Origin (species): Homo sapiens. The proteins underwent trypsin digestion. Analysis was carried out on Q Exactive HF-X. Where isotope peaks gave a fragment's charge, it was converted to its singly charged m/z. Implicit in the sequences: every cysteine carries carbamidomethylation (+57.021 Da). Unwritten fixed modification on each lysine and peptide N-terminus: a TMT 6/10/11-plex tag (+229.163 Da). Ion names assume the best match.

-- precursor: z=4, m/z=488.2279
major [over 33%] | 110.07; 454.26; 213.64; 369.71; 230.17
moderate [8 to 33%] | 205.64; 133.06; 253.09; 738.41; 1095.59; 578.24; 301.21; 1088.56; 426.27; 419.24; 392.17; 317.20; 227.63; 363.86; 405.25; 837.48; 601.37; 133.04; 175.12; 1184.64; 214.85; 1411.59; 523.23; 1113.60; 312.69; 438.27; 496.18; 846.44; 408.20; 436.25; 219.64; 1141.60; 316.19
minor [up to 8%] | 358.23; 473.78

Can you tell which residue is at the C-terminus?
R, arginine.

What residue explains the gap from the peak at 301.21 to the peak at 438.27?
For a gap of 137.06, the match is histidine (H), with residue mass 137.06.

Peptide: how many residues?
It has 15 residues.

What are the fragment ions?
175.12 (y1), 392.17 (y3), 578.24 (y5), 1411.59 (y12), 301.21 (b1), 438.27 (b2), 219.64 (b2++), 1141.60 (b8), 1113.60 (a8), 110.07 (imm H), 133.04 (imm C(cam)), 230.17 (tag ion)

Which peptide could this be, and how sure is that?
AHTGERPYACGECGR
Confidence: very strong

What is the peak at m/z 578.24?
The signal at m/z 578.24 is annotated y5: the last 5 residues (GECGR), charge 1+.